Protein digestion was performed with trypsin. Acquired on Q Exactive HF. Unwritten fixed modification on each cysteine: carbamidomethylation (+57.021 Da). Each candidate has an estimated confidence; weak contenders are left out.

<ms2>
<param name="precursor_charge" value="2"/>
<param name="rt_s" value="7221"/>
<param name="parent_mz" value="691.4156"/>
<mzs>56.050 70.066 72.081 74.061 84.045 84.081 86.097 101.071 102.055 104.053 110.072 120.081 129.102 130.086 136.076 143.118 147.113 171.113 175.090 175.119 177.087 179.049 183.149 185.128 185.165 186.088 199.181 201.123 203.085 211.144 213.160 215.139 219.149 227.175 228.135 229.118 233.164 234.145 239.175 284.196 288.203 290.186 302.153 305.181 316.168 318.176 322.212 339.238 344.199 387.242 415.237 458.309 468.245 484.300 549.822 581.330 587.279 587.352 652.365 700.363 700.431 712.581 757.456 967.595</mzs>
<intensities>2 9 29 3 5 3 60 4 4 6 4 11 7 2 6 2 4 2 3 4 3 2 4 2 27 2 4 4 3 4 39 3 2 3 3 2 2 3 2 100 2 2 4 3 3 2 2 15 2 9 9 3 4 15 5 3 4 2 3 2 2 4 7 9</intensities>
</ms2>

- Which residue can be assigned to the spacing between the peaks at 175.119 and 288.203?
  The observed gap, 113.084, agrees with the residue mass of leucine or isoleucine (L/I), 113.084.

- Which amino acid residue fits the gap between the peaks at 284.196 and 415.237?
  Gap: 131.041 | Match: methionine (M) | Residue mass: 131.040

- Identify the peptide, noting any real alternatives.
  VLAMPIGLEAVIR
ID confidence: very strong, 99%

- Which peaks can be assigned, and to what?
  175.119 (y1); 288.203 (y2); 458.309 (y4); 587.352 (y5); 700.431 (y6); 757.456 (y7); 967.595 (y9); 484.300 (y9^2+); 549.822 (y10^2+); 213.160 (b2); 284.196 (b3); 415.237 (b4); 185.165 (a2); 387.242 (a4); 143.118 (internal-IG-CO); 171.113 (internal-IG); 175.090 (internal-AM-CO); 183.149 (internal-PI-CO); 185.128 (internal-LA); 203.085 (internal-AM); 211.144 (internal-PI); 316.168 (internal-LAM); 581.330 (internal-PIGLEA); 70.066 (imm(P)); 72.081 (imm(V)); 84.045 (imm(E-H2O)); 86.097 (imm(L/I)); 102.055 (imm(E)); 104.053 (imm(M))

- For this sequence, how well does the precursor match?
  The calculated m/z comes out at 691.4154, for an error of +0.3 ppm.

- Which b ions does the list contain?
  b2, b3 and b4.

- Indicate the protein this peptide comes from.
  Protein transporter SEC24 (CNAG_06773, J9VG05), residues 568 to 580.